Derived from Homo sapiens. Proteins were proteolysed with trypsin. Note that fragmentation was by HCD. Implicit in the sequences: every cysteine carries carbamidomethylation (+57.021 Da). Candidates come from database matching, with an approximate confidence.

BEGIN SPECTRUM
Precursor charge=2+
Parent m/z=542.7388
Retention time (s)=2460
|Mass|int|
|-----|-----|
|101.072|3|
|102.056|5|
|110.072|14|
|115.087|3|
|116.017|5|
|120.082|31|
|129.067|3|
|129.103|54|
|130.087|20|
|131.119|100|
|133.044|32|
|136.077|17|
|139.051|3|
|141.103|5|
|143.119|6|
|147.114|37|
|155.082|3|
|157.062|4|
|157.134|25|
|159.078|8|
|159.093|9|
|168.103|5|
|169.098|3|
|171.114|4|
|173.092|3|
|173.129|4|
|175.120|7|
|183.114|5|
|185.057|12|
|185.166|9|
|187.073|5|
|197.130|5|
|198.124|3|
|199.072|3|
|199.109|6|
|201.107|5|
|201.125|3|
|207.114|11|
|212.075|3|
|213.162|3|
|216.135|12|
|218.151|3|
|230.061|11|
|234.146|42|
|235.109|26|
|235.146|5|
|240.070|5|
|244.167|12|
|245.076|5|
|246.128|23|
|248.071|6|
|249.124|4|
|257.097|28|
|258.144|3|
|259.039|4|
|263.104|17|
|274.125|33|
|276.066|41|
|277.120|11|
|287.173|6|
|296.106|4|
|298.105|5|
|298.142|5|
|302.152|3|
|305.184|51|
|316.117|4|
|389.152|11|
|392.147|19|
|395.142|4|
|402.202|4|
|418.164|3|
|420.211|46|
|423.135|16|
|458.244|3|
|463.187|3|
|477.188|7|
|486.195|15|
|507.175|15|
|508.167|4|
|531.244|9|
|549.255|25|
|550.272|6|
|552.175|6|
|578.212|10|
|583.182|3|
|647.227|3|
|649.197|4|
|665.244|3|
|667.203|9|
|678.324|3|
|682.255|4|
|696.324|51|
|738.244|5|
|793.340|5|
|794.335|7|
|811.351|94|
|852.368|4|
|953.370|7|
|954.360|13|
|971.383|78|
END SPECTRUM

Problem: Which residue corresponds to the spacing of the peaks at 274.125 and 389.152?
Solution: Measured gap 115.027 versus residue mass 115.027: a match to aspartate (D).

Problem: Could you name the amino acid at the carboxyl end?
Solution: K = lysine.

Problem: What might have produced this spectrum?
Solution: ICDFEN[Deamidated]ASK
Estimated probability: 0.99
Next best: none

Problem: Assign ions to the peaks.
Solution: y7 = 811.351; y8 = 971.383; y1-H2O = 129.103; y6 = 696.324; y3 = 305.184; y4 = 420.211; y2 = 234.146; CD internal = 276.066; y1 = 147.114; b2 = 274.125; Imm-C(cam) = 133.044; Imm-F = 120.082; DF-CO internal = 235.109; y5 = 549.255; a2 = 246.128; y1-NH3 = 130.087; DFE internal = 392.147; DF internal = 263.104; CDF internal = 423.135; y8²⁺ = 486.195; DFEN[Deamidated] internal = 507.175; y8-NH3 = 954.360; y2-H2O = 216.135; FE internal = 277.120; b3 = 389.152; y5-H2O = 531.244; AS internal = 159.078; y8-H2O²⁺ = 477.188; y8-H2O = 953.370; CDFE internal = 552.175; y3-H2O = 287.173; CD-CO internal = 248.071; y7-H2O = 793.340; Imm-E = 102.056; EN[Deamidated]A-H2O internal = 298.105; N[Deamidated]A internal = 187.073; EN[Deamidated] internal = 245.076; EN[Deamidated]A internal = 316.117; FE-CO internal = 249.124; y4-H2O = 402.202; FEN[Deamidated]A internal = 463.187